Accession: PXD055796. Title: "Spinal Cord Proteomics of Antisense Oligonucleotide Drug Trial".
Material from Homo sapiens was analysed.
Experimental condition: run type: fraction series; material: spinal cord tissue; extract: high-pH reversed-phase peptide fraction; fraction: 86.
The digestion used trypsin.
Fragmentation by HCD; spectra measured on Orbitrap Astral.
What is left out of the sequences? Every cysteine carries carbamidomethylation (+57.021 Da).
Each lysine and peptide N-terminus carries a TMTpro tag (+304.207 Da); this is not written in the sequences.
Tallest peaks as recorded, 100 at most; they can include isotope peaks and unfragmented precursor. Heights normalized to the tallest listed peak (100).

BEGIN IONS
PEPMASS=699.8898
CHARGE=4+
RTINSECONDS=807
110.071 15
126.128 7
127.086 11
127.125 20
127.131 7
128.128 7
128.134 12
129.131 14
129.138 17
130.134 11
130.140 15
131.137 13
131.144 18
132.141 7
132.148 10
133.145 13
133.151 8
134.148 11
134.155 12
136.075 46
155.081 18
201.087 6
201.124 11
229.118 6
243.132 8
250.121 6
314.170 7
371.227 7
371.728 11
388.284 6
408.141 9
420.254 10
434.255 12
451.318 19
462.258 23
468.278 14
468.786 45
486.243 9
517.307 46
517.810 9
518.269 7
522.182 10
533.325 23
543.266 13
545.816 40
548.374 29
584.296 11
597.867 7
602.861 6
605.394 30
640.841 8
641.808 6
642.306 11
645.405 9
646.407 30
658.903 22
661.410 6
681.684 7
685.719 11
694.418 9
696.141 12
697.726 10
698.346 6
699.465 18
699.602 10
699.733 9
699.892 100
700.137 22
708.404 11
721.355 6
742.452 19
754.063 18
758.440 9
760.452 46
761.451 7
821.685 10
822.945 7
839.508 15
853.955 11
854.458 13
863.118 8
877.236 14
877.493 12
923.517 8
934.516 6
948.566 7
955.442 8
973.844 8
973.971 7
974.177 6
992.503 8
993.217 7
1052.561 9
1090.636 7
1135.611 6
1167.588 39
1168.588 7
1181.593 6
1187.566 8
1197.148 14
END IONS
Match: EVINYEDIEALIGPPPHGPK
Estimated confidence: confident, 99%
Elemental formula: C116[13C]14H204N26[15N]4O37
Intensity explained: 69%
Cleavages seen: 17 of 19
From protein: Mitochondrial inner membrane m-AAA protease component paraplegin (SPG7, Q9UQ90)
Residues: 736-755
Species: Homo sapiens
Measured neutral mass: 2795.530 Da
Residues whose order the peaks leave open: I8-E9
Matched peaks:
110.071: imm. H
126.128: tag reporter
127.086: internal GP-28
127.125: tag reporter
127.131: tag reporter
128.128: tag reporter
128.134: tag reporter
129.131: tag reporter
129.138: tag reporter
130.134: tag reporter
130.140: tag reporter
131.137: tag reporter
131.144: tag reporter
132.141: tag reporter
132.148: tag reporter
133.145: tag reporter
133.151: tag reporter
134.148: tag reporter
134.155: tag reporter
136.075: imm. Y
155.081: internal GP
201.087: internal EA
201.124: internal DI-28
229.118: internal DI
243.132: internal IE
314.170: internal IEA
371.728: y4(2+)
408.141: internal YED
420.254: y5(2+)
434.255: b1
451.318: y1
468.786: y6(2+)
486.243: internal PPPHG
517.307: y7(2+)
517.810: y7(2+)+i
522.182: internal NYED
533.325: b2
545.816: y8(2+)
548.374: y2
605.394: y3
646.407: b3
658.903: y10(2+)
694.418: y11(2+)
699.892: precursor(4+)
700.137: precursor(4+)+i
742.452: y4
760.452: b4
761.451: b4+i
839.508: y5
923.517: b5
1052.561: b6
1090.636: y8
1167.588: b7
1168.588: b7+i